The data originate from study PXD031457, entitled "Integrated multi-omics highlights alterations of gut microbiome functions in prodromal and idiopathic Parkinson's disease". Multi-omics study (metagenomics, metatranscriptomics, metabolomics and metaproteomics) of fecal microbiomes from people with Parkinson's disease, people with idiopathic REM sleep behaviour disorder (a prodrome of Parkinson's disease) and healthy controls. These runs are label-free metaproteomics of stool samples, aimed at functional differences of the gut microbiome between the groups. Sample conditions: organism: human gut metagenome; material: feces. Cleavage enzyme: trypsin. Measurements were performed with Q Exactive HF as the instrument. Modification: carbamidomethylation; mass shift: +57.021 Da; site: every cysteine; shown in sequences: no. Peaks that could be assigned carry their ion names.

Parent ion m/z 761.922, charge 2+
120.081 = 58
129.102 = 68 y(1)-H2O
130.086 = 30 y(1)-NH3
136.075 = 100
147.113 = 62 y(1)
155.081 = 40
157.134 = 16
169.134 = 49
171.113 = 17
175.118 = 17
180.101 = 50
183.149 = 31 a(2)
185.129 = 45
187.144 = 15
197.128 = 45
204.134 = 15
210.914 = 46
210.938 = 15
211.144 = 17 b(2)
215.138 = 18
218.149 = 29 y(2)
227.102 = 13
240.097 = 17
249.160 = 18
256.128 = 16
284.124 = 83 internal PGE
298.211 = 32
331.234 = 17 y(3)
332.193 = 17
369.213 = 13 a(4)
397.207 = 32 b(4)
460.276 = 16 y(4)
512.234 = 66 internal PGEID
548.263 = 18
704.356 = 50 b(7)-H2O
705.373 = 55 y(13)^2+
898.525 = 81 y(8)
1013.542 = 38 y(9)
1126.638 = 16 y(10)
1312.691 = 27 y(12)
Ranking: {"IPGEIDPELVELAK": "99%"}
Formula: C69H115N15O23 | Matched intensity: 52% | Backbone bonds with an ion: 9 of 13 | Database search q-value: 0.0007 | Order taken from the database: G3-E4, P7-V10